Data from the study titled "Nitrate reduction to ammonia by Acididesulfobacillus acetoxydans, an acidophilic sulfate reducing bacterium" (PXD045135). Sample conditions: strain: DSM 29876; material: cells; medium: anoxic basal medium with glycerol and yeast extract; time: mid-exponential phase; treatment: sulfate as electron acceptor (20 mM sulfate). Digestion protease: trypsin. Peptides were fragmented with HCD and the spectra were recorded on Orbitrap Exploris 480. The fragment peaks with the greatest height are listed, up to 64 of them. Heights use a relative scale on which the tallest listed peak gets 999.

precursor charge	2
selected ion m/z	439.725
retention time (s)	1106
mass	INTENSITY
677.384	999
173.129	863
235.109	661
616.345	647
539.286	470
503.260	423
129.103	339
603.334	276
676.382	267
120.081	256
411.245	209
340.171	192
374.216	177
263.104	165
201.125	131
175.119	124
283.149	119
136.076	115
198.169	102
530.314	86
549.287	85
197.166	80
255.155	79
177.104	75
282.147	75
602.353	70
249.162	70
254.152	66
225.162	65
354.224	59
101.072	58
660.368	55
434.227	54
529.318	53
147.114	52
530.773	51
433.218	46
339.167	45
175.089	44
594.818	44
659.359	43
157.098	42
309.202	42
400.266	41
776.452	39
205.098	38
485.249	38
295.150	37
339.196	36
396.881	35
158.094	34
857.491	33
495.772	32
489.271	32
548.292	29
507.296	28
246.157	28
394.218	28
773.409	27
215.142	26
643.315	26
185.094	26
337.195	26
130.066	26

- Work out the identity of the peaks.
  * 175.12 = y1 +R
* 246.16 = y2 +A
* 374.22 = y3 +Q
* 503.26 = y4 +E
* 616.35 = y5 +L
* 263.10 = b2 +DF
* 158.09 = y1-NH3
* 485.25 = y4-H2O
* 235.11 = a2
* 101.07 = immonium Q
* 120.08 = immonium F

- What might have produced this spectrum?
  DFLEQAR
Match confidence: 99%
Close rivals: n/a

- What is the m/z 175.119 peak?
  That peak, m/z 175.119, is y1: the last residue (R), charge 1+.